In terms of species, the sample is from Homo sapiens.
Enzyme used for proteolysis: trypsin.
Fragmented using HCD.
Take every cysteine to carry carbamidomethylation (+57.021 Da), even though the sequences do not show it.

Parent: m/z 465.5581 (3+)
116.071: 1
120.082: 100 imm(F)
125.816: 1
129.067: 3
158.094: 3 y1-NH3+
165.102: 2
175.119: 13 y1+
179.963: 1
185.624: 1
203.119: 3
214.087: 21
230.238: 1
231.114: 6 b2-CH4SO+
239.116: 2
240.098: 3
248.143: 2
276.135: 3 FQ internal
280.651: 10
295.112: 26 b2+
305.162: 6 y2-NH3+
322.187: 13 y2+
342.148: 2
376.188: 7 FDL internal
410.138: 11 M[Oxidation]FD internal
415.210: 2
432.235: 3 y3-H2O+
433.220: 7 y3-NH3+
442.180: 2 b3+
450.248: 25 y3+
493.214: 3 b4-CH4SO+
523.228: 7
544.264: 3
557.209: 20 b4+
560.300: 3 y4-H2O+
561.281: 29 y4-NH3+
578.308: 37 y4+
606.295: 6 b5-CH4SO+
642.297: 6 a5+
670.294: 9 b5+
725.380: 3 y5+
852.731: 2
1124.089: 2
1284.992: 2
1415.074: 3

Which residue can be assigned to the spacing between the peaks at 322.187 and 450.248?
The gap amounts to 128.061; the matching residue is glutamine (Q) at residue mass 128.059.

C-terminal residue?
R = arginine.

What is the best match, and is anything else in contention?
  FM[Oxidation]FDLFQQFR (prob. 99%)

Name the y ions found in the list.
y1, y2, y3, y4 and y5.